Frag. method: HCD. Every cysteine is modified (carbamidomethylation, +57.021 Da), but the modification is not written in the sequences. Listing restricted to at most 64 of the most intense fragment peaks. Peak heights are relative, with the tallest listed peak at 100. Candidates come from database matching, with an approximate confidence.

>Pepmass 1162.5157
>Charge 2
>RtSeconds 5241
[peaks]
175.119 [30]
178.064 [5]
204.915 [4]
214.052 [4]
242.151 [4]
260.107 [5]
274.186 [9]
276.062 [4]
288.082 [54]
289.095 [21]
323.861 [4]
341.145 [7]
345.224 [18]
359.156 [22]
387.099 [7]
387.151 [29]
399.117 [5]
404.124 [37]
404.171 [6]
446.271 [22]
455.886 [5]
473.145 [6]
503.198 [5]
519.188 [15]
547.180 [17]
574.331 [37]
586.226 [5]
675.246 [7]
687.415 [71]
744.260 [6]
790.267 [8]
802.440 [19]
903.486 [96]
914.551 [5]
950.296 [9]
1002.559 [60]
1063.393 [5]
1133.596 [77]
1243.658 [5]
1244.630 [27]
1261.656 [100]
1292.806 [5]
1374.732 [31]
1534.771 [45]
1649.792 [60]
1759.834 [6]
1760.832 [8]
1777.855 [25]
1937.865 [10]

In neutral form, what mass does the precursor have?
2323.017 Da = 2 × (m/z − 1.00728).

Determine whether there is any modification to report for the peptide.
Yes. Modification(s): deamidation on N1.

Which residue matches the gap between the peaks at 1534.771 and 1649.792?
The gap comes to 115.021. The residue that fits is aspartate (D), residue mass 115.027.

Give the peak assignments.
{"y1": 175.119, "internal IQ": 242.151, "internal VC": 260.107, "y2": 274.186, "internal DC": 276.062, "b3": 288.082, "internal CQ": 289.095, "y3": 345.224, "a4": 359.156, "b4": 387.151, "internal CQD": 404.124, "y4": 446.271, "a5": 519.188, "b5": 547.180, "y5": 574.331, "b6": 675.246, "y6": 687.415, "b7": 790.267, "y7": 802.440, "y8": 903.486, "b8": 950.296, "y9": 1002.559, "y10": 1133.596, "y11-NH3": 1244.630, "y11": 1261.656, "y12": 1374.732, "y13": 1534.771, "y14": 1649.792, "y15-H2O": 1759.834, "y15-NH3": 1760.832, "y15": 1777.855}

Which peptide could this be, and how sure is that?
N[+0.9840]GDVCQDCIQMVTDIQTAVR, probability 0.99